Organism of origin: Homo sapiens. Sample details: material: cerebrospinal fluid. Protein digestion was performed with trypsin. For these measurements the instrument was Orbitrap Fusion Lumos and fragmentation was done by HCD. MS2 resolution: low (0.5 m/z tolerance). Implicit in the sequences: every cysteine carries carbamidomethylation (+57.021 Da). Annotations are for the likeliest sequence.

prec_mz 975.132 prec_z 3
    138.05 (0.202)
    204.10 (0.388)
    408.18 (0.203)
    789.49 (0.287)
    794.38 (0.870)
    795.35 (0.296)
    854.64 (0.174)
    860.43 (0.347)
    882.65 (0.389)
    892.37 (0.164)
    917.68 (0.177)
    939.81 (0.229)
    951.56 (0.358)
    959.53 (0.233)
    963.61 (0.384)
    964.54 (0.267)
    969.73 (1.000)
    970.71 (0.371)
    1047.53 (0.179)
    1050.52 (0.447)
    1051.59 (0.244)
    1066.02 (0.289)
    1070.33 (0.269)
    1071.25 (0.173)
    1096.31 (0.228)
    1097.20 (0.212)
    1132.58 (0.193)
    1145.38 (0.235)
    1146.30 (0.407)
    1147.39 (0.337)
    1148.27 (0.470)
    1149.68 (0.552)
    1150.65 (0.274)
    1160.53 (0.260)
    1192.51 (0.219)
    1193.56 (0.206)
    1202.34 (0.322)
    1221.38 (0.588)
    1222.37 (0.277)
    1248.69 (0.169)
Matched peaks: nothing assigned
Interpretation: no confident match
Measured neutral mass: 2922.374 Da